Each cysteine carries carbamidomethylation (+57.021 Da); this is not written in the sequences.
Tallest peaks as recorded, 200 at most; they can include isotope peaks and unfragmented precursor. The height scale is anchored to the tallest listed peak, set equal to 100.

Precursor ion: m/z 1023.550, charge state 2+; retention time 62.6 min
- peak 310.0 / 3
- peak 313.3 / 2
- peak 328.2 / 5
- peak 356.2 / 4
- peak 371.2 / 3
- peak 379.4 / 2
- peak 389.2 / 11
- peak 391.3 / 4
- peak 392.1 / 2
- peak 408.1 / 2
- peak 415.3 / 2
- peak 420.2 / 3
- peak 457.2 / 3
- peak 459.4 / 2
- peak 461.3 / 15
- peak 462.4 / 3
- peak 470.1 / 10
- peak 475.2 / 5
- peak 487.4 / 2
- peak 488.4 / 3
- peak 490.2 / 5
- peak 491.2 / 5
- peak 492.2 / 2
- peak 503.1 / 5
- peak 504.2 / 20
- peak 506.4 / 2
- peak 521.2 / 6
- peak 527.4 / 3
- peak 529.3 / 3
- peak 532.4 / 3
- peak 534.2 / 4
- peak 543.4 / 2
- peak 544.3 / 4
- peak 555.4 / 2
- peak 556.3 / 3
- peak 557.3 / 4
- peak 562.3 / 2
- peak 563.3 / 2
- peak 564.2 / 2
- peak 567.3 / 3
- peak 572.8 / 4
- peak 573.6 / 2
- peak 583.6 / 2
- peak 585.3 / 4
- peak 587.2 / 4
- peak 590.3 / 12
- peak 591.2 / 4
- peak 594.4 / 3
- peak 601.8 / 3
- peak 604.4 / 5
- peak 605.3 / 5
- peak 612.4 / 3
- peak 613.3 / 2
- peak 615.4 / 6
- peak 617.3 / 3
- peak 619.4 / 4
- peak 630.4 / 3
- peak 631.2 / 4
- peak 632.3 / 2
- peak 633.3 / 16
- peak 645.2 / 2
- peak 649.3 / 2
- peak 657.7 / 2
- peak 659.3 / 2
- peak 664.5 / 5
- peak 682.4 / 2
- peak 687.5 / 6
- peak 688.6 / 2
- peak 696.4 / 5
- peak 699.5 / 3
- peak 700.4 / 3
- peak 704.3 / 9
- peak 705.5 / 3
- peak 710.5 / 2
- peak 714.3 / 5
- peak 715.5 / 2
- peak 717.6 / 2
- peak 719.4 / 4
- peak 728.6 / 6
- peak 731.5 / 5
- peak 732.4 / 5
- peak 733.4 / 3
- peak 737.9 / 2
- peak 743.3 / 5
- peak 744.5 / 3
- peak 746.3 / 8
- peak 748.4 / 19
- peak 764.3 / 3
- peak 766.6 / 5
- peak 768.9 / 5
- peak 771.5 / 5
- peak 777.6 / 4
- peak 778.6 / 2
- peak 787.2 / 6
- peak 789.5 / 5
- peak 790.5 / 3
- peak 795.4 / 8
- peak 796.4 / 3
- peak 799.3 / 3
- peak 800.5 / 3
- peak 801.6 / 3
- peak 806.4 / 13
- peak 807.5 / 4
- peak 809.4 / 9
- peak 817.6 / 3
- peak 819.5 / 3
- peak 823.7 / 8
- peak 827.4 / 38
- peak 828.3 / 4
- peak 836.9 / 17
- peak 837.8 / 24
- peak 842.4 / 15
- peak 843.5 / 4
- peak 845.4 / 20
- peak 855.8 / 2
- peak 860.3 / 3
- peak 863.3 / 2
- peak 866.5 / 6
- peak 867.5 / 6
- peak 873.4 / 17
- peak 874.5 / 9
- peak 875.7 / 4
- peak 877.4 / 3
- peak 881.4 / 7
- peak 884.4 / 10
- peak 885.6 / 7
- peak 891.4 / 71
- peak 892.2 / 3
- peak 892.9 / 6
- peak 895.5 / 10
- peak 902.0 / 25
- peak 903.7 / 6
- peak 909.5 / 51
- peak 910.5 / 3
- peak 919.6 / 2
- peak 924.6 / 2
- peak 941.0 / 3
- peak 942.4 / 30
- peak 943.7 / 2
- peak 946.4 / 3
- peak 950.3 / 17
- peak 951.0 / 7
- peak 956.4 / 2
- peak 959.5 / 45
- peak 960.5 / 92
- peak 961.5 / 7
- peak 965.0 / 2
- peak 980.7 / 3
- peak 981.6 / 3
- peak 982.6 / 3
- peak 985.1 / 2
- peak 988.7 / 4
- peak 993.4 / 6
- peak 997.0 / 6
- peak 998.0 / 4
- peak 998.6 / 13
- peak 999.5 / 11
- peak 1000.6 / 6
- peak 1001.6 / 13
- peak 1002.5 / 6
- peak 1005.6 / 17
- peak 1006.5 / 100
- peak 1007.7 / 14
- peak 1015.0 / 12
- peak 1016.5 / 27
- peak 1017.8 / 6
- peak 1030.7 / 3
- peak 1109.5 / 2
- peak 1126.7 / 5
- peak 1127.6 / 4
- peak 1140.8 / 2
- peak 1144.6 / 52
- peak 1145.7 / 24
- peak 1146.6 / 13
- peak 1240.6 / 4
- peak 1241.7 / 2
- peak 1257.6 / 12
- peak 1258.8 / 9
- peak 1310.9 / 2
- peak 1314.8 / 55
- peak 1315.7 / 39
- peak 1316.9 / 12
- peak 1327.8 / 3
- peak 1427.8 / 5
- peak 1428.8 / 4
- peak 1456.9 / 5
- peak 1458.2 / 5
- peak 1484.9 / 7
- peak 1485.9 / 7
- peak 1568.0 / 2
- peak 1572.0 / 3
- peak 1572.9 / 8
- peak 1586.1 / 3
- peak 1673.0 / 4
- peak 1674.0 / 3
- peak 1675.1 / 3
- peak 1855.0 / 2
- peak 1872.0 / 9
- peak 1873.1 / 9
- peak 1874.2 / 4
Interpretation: FPETSGIGIKPISEEGTKR - 0.99
Mods: none
Intensity explained: 26%
Cleavages seen: 14 of 18
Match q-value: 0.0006
Source protein: Isocitrate dehydrogenase [NADP] (HNR31_000536, A0A7V9Z4B3)
Protein positions: 181-199
Species: Thermaerobacillus caldiproteolyticus
Order not fixed by the main ion series: P2-E3, P11-I12, G16-K18
Matched peaks:
461.3 y4
590.3 y5
719.4 y6
806.4 y7
1016.5 y9
1144.6 y10
1257.6 y11
1314.8 y12
1427.8 y13
1484.9 y14
1673.0 y16
836.9 y16++
950.3 y18++
475.2 b4
562.3 b5
1327.8 b13
1872.0 b18
998.6 y9-H2O
356.2 b3-H2O
457.2 b4-H2O
544.3 b5-H2O
714.3 b7-H2O
771.5 b8-H2O
884.4 b9-H2O
1855.0 b18-NH3
534.2 a5
704.3 a7
462.4 y4 isotope
715.5 b7-H2O isotope
807.5 y7 isotope
885.6 b9-H2O isotope
1145.7 y10 isotope
1258.8 y11 isotope
1315.7 y12 isotope
1485.9 y14 isotope
1674.0 y16 isotope
1873.1 b18 isotope

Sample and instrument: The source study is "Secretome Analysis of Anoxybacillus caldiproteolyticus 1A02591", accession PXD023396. Material from Thermaerobacillus caldiproteolyticus was analysed. Sample details: strain: 1A02591; material: culture supernatant (secretome); medium: casein medium (0.3% casein, 0.2% yeast extract, artificial seawater, pH 7.5); time: 12 h growth at 55°C; extract: TCA/acetone precipitated proteins, trypsin digest; genome: JAEILW000000000. For digestion, trypsin was used. Acquisition: CID on LTQ Orbitrap Elite. Fragments were measured at unit resolution, so match them within 0.5 m/z.